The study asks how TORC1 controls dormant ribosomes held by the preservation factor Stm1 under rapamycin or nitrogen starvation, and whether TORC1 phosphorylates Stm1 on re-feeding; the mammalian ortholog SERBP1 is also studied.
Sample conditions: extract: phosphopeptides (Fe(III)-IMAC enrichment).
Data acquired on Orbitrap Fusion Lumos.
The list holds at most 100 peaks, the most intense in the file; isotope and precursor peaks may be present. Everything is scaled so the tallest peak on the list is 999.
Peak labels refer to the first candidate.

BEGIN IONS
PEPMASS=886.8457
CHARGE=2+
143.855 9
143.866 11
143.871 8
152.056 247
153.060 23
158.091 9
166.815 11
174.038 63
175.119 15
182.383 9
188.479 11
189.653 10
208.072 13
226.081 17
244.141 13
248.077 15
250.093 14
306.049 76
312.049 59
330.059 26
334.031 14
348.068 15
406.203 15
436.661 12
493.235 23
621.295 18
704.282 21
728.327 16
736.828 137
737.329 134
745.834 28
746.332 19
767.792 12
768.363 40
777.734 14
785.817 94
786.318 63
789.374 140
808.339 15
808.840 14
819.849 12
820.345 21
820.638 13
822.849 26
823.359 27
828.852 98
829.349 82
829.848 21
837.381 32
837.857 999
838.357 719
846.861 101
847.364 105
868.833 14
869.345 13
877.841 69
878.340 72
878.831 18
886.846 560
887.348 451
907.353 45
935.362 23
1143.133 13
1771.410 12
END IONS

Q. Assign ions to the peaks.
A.
158.091,y1-NH3
175.119,y1
244.141,y2-H2O
406.203,y4
493.235,y5
621.295,y6
704.282,y13++
736.828,y14-H3PO4++
737.329,y14-H3PO4++ isotope
768.363,y7
785.817,y14++
786.318,y14++ isotope
837.381,y8-H3PO4
837.857,precursor-H3PO4++
838.357,precursor-H3PO4++ isotope
877.841,precursor-H2O++
878.340,precursor-H2O++ isotope
878.831,precursor-H2O++ 2nd isotope
886.846,precursor++
887.348,precursor++ isotope
907.353,b9-H3PO4
935.362,y8

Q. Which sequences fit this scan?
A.
- SDYGGSRDS[Phospho]FQSSGSR | strong, 95%

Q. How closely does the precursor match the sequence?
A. Calculated m/z 886.8472 implies an error of -1.7 ppm.